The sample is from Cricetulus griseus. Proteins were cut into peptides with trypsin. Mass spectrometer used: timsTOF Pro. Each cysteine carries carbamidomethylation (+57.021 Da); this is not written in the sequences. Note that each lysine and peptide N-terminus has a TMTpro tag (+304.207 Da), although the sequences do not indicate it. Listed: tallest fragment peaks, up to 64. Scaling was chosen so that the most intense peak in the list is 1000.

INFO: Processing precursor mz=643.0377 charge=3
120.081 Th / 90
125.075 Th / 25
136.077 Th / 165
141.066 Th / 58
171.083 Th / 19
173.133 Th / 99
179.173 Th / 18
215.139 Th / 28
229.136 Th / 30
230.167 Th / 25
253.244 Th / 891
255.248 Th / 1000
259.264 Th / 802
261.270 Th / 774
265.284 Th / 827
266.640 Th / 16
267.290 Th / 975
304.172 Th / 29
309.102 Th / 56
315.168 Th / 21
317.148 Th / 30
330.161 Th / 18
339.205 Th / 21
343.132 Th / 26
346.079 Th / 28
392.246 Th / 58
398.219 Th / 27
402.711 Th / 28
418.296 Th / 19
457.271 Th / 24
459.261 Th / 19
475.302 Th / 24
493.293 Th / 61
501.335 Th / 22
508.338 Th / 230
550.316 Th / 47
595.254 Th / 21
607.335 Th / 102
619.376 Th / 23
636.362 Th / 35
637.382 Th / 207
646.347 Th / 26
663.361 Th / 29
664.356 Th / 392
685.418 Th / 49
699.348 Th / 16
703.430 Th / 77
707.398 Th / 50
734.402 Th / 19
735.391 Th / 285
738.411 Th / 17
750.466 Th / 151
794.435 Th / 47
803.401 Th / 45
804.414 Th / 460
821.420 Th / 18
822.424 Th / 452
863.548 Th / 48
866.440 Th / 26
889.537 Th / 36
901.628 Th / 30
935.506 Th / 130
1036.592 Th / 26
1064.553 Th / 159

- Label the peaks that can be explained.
  y2 +GK at 508.338 | y3 +E at 637.382 | y4 +L at 750.466 | y5 +L at 863.548 | b1 +S at 392.246 | b2 +T at 493.293 | b3 +G at 550.316 | b4 +G at 607.335 | b5 +G at 664.356 | b6 +A at 735.391 | b7 +S at 822.424 | b8 +L at 935.506 | b9 +E at 1064.553 | y3-H2O at 619.376 | b5-H2O at 646.347 | b7-H2O at 804.414 | a5 at 636.362 | a6 at 707.398 | a7 at 794.435

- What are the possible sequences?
  STGGGASLELLEGK
Posterior probability: 99%

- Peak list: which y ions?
  y2, y3, y4 and y5.